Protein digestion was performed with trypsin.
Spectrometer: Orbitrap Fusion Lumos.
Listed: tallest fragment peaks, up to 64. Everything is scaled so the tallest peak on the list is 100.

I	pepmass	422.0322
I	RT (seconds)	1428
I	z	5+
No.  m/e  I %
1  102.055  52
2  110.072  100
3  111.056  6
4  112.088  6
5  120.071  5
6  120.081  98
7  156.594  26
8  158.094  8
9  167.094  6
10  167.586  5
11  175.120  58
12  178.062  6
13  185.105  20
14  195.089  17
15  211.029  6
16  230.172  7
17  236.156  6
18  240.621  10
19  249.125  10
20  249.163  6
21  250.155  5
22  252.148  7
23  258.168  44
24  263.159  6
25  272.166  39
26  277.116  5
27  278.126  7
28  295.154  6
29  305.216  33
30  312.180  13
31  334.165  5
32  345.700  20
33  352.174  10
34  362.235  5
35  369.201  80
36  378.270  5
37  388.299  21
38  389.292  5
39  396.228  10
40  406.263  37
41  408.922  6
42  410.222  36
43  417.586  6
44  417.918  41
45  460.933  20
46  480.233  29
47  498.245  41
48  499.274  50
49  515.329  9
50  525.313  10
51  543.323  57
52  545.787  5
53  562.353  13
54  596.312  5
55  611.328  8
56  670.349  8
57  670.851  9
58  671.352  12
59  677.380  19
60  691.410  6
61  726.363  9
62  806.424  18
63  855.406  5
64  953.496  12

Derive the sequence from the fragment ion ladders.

The precursor sits at m/z 422.0322 with charge 5+, so the neutral mass is 2105.125 Da.

y ladder, starting at 19.018 for water plus a proton, read from the C-terminus:
y1 175.120: +156.102 = R
y2 312.180: +137.060 = H
y3 369.201: +57.021 = G
y4 498.245: +129.044 = E
y5 611.328: +113.083 = L/I
y6 726.363: +115.035 = D
y7 855.406: +129.043 = E
Delta mass, final y ion to intact peptide (MH+): 1250.73 = residues left unassigned

From a start of one proton (1.007), the b ions read from the N-terminal end:
b1 406.263: +405.256 = T with the terminal +304.21
b2 543.323: +137.060 = H

Given the precursor mass, the b ion at 543.323 and the y ion at 855.406 break bonds that are 708.41 apart: residues left unassigned

Partial sequence: (tmtpro)-TH<708.41>EDLEGHR. Each L may be isoleucine.

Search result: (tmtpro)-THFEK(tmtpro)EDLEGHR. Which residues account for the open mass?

- FEK(tmtpro): calculated 708.413, observed 708.41
The whole peptide comes to 2105.115 Da, against 2105.125 measured.

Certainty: 99%
Labelled peaks:
102.055 imm. E
110.072 imm. H
112.088 imm. R-NH3
120.081 imm. F
156.594 y2++
158.094 y1-NH3
167.094 int. GH-CO
175.120 y1
185.105 y3++
195.089 int. GH
240.621 y4-H2O++
263.159 b2-H2O++
272.166 b2++
295.154 y2-NH3
305.216 whole tag
312.180 y2
345.700 b3++
352.174 y3-NH3
369.201 y3
378.270 a1
406.263 b1
410.222 b4++
417.918 b5+++
460.933 b6+++
480.233 y4-H2O
498.245 y4
499.274 b7+++
515.329 a2
525.313 b2-H2O
543.323 b2
562.353 int. EK(tmtpro)
611.328 y5
677.380 int. K(tmtpro)ED
726.363 y6
806.424 int. EK(tmtpro)ED
855.406 y7